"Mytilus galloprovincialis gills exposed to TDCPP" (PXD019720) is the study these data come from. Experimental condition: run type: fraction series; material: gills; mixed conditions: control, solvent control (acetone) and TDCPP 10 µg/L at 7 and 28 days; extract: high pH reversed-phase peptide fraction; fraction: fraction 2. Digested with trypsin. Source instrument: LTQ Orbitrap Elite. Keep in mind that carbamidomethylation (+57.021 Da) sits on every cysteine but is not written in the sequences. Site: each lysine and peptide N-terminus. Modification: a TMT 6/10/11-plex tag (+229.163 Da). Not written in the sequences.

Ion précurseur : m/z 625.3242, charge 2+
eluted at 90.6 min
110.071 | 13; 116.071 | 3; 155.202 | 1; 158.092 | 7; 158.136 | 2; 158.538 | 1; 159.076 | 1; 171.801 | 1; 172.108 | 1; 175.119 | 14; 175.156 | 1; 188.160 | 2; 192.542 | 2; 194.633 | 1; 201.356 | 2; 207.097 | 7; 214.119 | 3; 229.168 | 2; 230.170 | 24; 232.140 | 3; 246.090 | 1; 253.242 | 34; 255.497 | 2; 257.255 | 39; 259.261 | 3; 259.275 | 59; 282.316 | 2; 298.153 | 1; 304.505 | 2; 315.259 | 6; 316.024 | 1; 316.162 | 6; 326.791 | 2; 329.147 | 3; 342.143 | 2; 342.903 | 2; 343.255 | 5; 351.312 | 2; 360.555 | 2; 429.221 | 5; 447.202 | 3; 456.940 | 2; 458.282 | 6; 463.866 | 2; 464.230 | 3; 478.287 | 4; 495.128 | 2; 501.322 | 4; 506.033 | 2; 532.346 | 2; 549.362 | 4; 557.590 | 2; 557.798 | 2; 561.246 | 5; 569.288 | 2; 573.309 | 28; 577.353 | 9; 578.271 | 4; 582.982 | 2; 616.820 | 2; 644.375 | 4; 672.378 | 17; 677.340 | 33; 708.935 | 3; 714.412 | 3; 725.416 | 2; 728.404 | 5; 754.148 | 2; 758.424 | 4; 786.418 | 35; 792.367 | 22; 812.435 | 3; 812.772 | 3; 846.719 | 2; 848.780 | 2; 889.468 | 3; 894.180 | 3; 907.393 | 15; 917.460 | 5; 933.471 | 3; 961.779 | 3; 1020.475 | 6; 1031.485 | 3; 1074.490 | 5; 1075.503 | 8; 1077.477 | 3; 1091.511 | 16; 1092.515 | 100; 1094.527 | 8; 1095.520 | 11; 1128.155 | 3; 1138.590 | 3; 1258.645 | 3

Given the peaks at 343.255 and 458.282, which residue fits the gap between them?
Between the peaks lies a gap of 115.027, matching aspartate (D), for which the residue mass is 115.027.

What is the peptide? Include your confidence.
IDDVNMTGR
Est. probability: 0.99
Competing matches: none

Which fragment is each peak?
175.119 = y1 +R; 232.140 = y2 +G; 464.230 = y4 +MT; 578.271 = y5 +N; 677.340 = y6 +V; 792.367 = y7 +D; 907.393 = y8 +D; 343.255 = b1 +I; 458.282 = b2 +D; 573.309 = b3 +D; 672.378 = b4 +V; 786.418 = b5 +N; 917.460 = b6 +M; 158.092 = y1-NH3; 316.162 = y3-NH3; 447.202 = y4-NH3; 561.246 = y5-NH3; 315.259 = a1; 758.424 = a5; 889.468 = a6; 329.147 = int(DVN); 230.170 = cleaved tag